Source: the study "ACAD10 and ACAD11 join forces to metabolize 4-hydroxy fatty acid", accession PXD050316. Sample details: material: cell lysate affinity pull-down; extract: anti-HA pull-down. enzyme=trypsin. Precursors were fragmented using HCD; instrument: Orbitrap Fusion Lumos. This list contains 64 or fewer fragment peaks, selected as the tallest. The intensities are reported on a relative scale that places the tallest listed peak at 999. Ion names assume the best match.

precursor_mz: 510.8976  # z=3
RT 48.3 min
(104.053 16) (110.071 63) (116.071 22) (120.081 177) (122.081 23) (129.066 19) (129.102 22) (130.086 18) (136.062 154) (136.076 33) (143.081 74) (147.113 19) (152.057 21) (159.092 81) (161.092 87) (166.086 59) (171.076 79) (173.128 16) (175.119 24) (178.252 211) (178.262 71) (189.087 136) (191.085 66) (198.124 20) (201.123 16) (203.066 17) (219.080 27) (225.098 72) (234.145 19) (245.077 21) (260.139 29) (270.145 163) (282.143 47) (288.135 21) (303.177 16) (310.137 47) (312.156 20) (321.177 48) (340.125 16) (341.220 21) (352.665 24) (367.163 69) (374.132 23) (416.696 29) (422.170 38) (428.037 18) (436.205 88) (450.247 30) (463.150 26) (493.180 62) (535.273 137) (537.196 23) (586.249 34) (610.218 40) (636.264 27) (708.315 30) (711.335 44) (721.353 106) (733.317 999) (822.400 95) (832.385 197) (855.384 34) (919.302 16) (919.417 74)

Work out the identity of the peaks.
147.113 -> y_1, 234.145 -> y_2, 321.177 -> y_3, 161.092 -> y_3^2, 436.205 -> y_4, 535.273 -> y_5, 721.353 -> y_6, 822.400 -> y_7, 219.080 -> b_2, 463.150 -> b_4, 610.218 -> b_5, 129.102 -> y_1-H2O, 130.086 -> y_1-NH3, 352.665 -> y_6-NH3^2, 191.085 -> a_2, 104.053 -> imm(M), 120.081 -> imm(F), 159.092 -> imm(W)

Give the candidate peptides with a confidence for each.
SMEDFVTWVDSSK
Conf.: 99%

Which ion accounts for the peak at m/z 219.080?
Ion b_2 is the peak at m/z 219.080: the first 2 residues (SM), charge 1+.

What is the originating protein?
U3 small nucleolar ribonucleoprotein protein IMP3 (IMP3, Q9NV31), residues 153 to 165.